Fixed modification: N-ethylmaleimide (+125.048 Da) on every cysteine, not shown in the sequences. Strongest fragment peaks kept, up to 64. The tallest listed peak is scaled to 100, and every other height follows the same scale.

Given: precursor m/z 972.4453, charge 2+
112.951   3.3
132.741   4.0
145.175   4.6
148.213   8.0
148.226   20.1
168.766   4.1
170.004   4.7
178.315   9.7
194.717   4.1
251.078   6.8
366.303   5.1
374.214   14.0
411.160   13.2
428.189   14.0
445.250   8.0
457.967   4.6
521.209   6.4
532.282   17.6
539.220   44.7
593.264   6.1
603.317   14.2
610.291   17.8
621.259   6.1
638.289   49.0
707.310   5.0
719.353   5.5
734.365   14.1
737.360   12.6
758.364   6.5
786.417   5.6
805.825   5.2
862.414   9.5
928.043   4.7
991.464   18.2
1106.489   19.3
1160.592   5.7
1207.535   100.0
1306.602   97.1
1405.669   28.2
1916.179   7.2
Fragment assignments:
374.214,y3 +AQR
445.250,y4 +A
532.282,y5 +S
603.317,y6 +A
734.365,y7 +M
862.414,y8 +Q
991.464,y9 +E
1106.489,y10 +D
1207.535,y11 +T
1306.602,y12 +V
1405.669,y13 +V
411.160,b4
539.220,b5 +Q
638.289,b6 +V
737.360,b7 +V
758.364,y14-H2O++
251.078,b2-H2O
521.209,b5-H2O
621.259,b6-NH3
719.353,b7-H2O
610.291,a6
Best candidate: DH[Oxidation]AAQVVTDEQMASAAQR (75%); or other (25%)
Precursor neutral mass: 1942.876 Da

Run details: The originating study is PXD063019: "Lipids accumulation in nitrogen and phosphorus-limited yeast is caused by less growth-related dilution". The study's record names Yarrowia lipolytica and Rhodotorula toruloides. Sample details: strain: IFO0880; material: cells; method: label-free data-dependent acquisition, Orbitrap Fusion Lumos. Digestion enzyme: trypsin. Dissociation method: HCD.